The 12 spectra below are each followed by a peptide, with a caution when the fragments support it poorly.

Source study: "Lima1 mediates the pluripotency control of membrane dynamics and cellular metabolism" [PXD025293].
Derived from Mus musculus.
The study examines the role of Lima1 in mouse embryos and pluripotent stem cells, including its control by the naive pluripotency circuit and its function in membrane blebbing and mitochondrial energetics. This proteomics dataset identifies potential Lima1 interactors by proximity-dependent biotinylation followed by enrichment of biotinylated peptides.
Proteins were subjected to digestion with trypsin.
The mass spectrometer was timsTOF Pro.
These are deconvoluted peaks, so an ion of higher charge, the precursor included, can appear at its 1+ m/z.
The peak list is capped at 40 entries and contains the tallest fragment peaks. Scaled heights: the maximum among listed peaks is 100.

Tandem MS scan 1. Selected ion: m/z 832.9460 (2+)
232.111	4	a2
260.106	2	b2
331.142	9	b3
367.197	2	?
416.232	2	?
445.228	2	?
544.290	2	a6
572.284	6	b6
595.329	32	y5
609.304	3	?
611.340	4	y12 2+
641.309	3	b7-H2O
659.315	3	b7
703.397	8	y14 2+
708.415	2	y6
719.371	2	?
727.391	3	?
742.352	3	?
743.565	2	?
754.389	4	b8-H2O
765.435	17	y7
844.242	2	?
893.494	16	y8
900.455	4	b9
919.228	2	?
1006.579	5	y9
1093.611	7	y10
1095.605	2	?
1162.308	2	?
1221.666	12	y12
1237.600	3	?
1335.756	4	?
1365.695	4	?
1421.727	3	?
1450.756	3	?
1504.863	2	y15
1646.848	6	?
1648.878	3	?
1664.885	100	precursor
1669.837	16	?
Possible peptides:
- C[+57.0215]VALGASIQGLPSHVR - 99%
Modifications: carbamidomethylation on C1
Precursor mass error: -3.2 ppm
Explained intensity: 78%

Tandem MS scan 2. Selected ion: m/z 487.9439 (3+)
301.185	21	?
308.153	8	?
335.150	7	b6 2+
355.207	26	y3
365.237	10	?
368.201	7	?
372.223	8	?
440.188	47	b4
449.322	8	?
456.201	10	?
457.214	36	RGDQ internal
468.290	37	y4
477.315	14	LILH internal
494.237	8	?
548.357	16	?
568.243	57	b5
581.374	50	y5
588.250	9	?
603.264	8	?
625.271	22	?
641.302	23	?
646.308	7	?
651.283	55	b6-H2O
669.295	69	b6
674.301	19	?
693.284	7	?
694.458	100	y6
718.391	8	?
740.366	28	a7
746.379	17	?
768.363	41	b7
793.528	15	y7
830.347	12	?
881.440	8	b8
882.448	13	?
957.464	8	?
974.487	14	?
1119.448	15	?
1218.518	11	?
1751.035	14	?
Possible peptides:
- [-18.0106]-ERGDQTVLILHAK - 55%

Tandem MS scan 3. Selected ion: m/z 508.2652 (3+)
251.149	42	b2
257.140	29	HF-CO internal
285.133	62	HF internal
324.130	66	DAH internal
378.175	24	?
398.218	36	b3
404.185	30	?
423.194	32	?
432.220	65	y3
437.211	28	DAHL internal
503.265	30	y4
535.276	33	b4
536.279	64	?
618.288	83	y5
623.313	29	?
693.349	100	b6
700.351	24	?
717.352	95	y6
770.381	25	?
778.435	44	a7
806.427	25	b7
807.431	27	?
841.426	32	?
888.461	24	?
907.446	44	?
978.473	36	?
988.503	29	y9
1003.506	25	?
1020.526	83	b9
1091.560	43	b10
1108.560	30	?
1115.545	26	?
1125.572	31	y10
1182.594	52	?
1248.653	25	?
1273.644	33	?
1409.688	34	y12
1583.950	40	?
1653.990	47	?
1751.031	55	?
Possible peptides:
- IHFHTGLVDAHLY - 99%
Modifications: none
Precursor mass error: +0.6 ppm
Explained intensity: 57%

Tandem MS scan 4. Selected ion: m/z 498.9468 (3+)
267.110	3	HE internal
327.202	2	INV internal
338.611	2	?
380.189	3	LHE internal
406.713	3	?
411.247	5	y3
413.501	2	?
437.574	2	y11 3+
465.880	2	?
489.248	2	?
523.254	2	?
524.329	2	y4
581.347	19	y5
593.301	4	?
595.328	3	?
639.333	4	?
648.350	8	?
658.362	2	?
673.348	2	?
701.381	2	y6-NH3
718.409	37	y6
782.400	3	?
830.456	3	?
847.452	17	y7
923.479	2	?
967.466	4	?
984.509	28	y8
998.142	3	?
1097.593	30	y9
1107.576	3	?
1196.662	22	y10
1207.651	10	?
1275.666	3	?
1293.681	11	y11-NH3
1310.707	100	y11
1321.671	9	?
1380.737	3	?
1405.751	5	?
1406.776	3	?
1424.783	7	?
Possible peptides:
- AINVLHEHGIVHR - 99%
Modifications: none
Precursor mass error: -2.0 ppm
Explained intensity: 75%

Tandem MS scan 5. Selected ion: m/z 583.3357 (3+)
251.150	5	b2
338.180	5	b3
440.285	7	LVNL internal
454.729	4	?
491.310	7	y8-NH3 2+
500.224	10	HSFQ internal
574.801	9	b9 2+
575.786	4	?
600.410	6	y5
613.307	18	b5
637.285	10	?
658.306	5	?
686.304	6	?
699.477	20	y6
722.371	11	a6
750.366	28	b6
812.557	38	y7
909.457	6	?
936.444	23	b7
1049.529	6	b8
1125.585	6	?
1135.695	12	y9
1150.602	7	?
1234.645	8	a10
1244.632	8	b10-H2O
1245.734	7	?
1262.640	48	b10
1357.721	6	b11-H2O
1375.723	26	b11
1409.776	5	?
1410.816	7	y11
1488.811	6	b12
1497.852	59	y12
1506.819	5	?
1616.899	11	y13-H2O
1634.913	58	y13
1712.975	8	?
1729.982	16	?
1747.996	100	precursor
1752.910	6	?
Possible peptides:
- LHSFQHWLVNLIIK - 75%

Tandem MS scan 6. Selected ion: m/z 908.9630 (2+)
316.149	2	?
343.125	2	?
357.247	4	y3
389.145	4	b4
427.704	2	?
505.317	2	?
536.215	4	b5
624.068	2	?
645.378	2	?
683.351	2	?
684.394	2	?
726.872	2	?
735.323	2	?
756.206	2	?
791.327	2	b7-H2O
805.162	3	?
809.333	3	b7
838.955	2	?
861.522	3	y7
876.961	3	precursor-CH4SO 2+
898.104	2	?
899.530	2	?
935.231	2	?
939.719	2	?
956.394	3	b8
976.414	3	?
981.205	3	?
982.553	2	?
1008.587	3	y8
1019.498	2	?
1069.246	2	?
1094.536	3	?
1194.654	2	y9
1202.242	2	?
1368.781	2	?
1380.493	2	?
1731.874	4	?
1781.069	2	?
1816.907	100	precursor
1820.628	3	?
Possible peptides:
- SPGM[+15.9949]FSWFPIFFPIK - 80%

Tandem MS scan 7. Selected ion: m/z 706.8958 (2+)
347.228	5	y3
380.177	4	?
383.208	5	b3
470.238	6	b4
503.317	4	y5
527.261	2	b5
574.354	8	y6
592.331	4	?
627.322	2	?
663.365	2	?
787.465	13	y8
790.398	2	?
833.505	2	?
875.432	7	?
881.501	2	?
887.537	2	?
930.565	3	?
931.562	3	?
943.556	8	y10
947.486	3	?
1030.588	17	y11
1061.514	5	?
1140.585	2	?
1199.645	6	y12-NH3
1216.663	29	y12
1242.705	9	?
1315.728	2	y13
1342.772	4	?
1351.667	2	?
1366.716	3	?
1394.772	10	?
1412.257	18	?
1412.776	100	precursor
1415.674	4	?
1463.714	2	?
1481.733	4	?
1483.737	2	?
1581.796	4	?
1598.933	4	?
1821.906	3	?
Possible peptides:
- PVWSGVNVAGVSLK - 99%
Modifications: none
Precursor mass error: -3.8 ppm
Explained intensity: 65%

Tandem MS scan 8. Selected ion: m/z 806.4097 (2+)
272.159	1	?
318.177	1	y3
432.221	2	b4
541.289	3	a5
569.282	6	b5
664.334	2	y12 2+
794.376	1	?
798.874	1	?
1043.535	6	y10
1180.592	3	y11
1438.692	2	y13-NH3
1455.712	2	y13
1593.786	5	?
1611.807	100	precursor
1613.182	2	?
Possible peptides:
- GVQFHPEVGLTENGK - 90%
Modifications: none
Precursor mass error: -0.3 ppm
Explained intensity: 92%

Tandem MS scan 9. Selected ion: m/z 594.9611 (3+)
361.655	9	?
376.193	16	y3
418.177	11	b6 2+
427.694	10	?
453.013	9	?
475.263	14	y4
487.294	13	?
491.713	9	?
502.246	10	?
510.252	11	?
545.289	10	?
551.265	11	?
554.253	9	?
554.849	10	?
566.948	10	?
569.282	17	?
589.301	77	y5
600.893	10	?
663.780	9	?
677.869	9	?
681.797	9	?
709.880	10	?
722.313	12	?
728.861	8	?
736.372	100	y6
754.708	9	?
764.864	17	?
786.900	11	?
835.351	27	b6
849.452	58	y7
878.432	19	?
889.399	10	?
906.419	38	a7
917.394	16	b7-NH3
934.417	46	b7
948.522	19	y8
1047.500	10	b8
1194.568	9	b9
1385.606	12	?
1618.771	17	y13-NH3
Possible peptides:
- FW[+31.9898]FAHNVLFNVSNR - 35%

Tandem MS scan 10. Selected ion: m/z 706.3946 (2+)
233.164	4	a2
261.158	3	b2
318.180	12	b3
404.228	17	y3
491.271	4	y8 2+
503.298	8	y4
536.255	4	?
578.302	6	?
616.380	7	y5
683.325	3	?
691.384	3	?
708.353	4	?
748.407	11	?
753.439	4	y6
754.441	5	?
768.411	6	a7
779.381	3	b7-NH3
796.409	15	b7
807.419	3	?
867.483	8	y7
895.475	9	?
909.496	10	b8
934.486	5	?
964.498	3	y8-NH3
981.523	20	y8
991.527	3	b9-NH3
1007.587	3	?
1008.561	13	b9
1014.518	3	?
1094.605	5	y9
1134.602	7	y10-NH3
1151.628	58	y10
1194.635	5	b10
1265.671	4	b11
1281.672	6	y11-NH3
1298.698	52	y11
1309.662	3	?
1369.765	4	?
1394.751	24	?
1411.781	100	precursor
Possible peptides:
- IFGLNNHLVWAK - 99%
Modifications: none
Precursor mass error: -1.8 ppm
Explained intensity: 81%

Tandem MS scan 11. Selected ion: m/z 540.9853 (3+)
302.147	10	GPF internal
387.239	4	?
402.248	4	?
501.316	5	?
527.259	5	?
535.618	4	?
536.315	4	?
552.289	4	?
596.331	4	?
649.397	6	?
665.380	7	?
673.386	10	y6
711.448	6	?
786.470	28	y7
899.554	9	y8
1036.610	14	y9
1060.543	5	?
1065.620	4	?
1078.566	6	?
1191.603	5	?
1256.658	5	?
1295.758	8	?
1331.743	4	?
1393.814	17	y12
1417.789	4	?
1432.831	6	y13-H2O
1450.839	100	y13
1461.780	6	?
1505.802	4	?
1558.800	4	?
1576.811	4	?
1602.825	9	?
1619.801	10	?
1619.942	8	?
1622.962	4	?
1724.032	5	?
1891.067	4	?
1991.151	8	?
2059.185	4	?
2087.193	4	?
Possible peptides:
- AVGPFLHILEGNLLK - 90%
Modifications: none
Precursor mass error: -3.6 ppm
Explained intensity: 54%

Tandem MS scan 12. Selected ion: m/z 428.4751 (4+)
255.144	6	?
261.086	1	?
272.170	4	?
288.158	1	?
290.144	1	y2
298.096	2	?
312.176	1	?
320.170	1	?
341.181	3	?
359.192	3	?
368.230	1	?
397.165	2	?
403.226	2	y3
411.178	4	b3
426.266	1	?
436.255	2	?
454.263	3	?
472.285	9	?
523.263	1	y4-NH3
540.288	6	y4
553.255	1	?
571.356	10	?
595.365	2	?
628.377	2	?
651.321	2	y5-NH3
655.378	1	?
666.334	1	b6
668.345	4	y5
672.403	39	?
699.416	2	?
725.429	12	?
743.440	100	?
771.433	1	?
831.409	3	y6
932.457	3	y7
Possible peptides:
- IC[+57.0215]HVVGITYQHIDR - 90%
Modifications: carbamidomethylation on C2
Precursor mass error: +2.4 ppm
Explained intensity: 12%